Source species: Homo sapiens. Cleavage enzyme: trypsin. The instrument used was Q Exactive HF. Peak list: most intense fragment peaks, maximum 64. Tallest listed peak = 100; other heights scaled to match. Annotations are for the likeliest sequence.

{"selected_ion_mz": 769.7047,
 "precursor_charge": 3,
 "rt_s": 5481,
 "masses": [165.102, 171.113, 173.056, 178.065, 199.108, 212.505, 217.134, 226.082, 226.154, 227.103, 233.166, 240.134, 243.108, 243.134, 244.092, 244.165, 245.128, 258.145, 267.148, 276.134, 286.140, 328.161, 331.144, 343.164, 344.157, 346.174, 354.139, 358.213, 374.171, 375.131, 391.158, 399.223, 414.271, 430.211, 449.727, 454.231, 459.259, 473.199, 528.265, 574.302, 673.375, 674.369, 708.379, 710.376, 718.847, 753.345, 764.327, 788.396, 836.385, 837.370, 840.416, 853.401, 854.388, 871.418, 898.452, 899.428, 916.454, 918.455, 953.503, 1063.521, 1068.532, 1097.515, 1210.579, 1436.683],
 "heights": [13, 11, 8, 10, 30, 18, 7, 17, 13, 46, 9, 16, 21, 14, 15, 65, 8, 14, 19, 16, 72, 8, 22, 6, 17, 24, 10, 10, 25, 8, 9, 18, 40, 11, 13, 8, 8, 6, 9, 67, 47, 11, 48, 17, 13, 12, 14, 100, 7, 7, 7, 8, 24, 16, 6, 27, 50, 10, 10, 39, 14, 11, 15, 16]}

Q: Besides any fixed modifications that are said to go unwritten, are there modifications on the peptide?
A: Yes, it is modified: carbamidomethylation on C16 and acetylation on K17.

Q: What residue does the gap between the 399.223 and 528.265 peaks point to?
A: For a gap of 129.042, the match is glutamate (E), with residue mass 129.043.

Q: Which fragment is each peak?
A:
y6	788.396
b3	286.140
y4	574.302
y2	244.165
y7	916.454
y5	673.375
PE internal	227.103
y3	414.271
y8	1063.521
TP internal	199.108
y7-NH3	899.428
PEF internal	374.171
b8-NH3	854.388
C[Carbamidomethyl]K[Acetyl] internal	331.144
NQ internal	243.108
b4	399.223
EN-H2O internal	226.082
NQT internal	344.157
y11	1436.683
FQ internal	276.134
b8	871.418
y9	1210.579
EN internal	244.092
PEFFQD internal	764.327
LE internal	243.134
a3	258.145
y11++	718.847
y2-H2O	226.154
y7-H2O++	449.727
b7-NH3	753.345
VC[Carbamidomethyl]K[Acetyl] internal	430.211
GL internal	171.113
b10	1097.515
b5	528.265
FQD internal	391.158
b8-H2O	853.401
DVC[Carbamidomethyl] internal	375.131
b2	173.056
y7-H2O	898.452
QDV internal	343.164
ENQT internal	473.199

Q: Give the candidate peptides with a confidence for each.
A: DGLLENQTPEFFQDVC[Carbamidomethyl]K[Acetyl]PK
Posterior probability: 99%